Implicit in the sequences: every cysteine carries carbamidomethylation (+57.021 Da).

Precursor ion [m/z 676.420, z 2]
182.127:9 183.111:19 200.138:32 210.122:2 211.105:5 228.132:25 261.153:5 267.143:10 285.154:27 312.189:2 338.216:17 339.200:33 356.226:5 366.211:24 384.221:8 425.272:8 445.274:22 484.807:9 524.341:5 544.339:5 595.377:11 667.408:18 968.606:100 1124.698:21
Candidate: QVGVPTILVALNK
How sure: confident, 99%
Calculated mass: 1350.8235 Da
Share of listed intensity explained: 82%
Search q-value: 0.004
Fragment assignments: [(200.138, "a2"), (210.122, "b2-H2O"), (211.105, "b2-NH3"), (228.132, "b2"), (261.153, "y2"), (267.143, "b3-H2O"), (285.154, "b3"), (312.189, "int(PTI)"), (356.226, "y3-H2O"), (366.211, "b4-H2O"), (384.221, "b4"), (425.272, "int(PTIL)"), (445.274, "y4"), (484.807, "y9++"), (524.341, "int(PTILV)"), (544.339, "y5"), (595.377, "int(PTILVA)"), (667.408, "p-H2O++"), (968.606, "y9"), (1124.698, "y11")]

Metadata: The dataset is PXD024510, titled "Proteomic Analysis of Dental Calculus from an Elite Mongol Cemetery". Experimental condition: organism: Homo sapiens; material: dental calculus (archaeological); extract: SP3 protein extraction, trypsin digest. Digestion protease: trypsin. Instrument = Q Exactive.